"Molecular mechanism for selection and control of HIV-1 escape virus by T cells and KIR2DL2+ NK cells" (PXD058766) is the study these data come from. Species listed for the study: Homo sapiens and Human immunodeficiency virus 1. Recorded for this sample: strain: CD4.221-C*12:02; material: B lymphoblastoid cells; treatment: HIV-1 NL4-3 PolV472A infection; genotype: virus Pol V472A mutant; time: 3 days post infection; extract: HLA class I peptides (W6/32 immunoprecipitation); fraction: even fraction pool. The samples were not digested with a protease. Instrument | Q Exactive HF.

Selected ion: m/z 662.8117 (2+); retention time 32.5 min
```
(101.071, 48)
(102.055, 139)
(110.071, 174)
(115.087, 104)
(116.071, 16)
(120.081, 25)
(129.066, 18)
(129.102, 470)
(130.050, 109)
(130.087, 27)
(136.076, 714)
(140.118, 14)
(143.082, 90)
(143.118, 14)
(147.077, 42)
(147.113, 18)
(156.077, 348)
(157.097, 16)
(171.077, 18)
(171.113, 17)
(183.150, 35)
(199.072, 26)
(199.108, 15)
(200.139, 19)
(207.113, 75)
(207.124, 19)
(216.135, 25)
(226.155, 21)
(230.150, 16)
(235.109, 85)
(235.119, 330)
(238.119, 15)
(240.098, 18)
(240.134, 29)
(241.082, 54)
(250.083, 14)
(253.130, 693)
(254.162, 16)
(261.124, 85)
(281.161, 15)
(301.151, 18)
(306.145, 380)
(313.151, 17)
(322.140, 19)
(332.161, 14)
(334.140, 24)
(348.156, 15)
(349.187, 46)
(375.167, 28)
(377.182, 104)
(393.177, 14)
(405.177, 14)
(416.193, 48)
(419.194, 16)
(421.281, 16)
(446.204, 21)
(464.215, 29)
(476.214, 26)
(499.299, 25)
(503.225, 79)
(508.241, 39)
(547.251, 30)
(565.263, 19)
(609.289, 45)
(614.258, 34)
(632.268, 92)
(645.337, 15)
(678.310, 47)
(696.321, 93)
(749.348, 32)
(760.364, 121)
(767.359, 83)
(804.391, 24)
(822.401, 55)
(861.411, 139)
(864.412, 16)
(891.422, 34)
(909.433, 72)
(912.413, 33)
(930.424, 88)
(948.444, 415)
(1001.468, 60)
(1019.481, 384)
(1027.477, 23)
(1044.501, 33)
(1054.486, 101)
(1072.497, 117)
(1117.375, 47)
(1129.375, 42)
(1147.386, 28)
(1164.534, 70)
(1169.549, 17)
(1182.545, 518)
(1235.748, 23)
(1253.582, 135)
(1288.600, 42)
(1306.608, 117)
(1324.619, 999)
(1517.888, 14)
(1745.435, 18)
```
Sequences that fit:
1) AAYASTKESYPH, almost certain
Formula: C59H85N15O20; Monoisotopic mass: 1323.6095 Da; Mass error: -0.5 ppm; Bond coverage: 11 of 11; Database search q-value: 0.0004; Protein match: Perilipin-3 (PLIN3, O60664); Taxon: Homo sapiens; Residues the ladder does not order: none
What each peak is:
mz,ion
156.077,y(1)+ +H
253.130,y(2)+ +P
416.193,y(3)+ +Y
503.225,y(4)+ +S
632.268,y(5)+ +E
760.364,y(6)+ +K
861.411,y(7)+ +T
948.444,y(8)+ +S
1019.481,y(9)+ +A
1182.545,y(10)+ +Y
1253.582,y(11)+ +A
143.082,b(2)+ +AA
306.145,b(3)+ +Y
377.182,b(4)+ +A
464.215,b(5)+ +S
565.263,b(6)+ +T
822.401,b(8)+ +KE
909.433,b(9)+ +S
1072.497,b(10)+ +Y
1169.549,b(11)+ +P
235.119,y(2)-H2O+
614.258,y(5)-H2O+
930.424,y(8)-H2O+
1001.468,y(9)-H2O+
1164.534,y(10)-H2O+
446.204,b(5)-H2O+
547.251,b(6)-H2O+
804.391,b(8)-H2O+
891.422,b(9)-H2O+
1054.486,b(10)-H2O+
115.087,a(2)+
349.187,a(4)+
1044.501,a(10)+
1324.619,p+
207.113,int(AY-CO)
230.150,int(TK)
235.109,int(AY)
261.124,int(YP)
322.140,int(YAS)
348.156,int(SYP)
393.177,int(AYAS)
508.241,int(KESY)
102.055,imm. E
110.071,imm. H
136.076,imm. Y